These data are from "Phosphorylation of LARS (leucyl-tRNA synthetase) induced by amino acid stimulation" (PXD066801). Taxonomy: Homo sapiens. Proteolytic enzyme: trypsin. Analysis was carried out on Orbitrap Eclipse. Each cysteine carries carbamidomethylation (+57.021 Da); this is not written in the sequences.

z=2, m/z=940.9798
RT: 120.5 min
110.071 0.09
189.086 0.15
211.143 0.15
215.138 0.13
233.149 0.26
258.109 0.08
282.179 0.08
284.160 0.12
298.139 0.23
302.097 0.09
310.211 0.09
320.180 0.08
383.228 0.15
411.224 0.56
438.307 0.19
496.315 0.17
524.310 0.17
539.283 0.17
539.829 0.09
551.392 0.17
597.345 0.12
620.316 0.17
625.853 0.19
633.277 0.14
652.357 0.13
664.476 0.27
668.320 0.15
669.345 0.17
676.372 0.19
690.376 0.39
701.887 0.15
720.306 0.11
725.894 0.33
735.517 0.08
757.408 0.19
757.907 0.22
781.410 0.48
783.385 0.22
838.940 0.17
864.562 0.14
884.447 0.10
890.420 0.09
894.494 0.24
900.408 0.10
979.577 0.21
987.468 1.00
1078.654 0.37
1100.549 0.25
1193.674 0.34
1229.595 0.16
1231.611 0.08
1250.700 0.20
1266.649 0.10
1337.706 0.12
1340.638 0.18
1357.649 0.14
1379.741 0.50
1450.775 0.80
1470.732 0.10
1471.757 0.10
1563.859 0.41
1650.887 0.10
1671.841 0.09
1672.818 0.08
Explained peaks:
633.277 y4
720.306 y5
890.420 y7
987.468 y8
1100.549 y9
1229.595 y10
1357.649 y11
1470.732 y12
884.447 y15^2+
211.143 b2
282.179 b3
411.224 b4
524.310 b5
652.357 b6
781.410 b7
894.494 b8
757.408 b14^2+
838.940 b15^2+
1340.638 y11-NH3
383.228 a4
496.315 a5
298.139 int. PAE
539.283 int. PAELQ
620.316 int. PGLSHQ
668.320 int. PAELQE
110.071 imm. H
757.907 b14^2+ iso1
Peptide candidates:
#1 LPAELQELPGLSHQYW	near certain
Mods: none; Chemical formula: C88H129N21O25; Precursor error: -1.0 ppm; Matched intensity: 44%; From protein: DNA repair nuclease/redox regulator APEX1 (APEX1, P27695); Protein's organism: Homo sapiens; Termini: one end was not made by the enzyme; Residues the ladder does not order: G10-L11, H13-Q14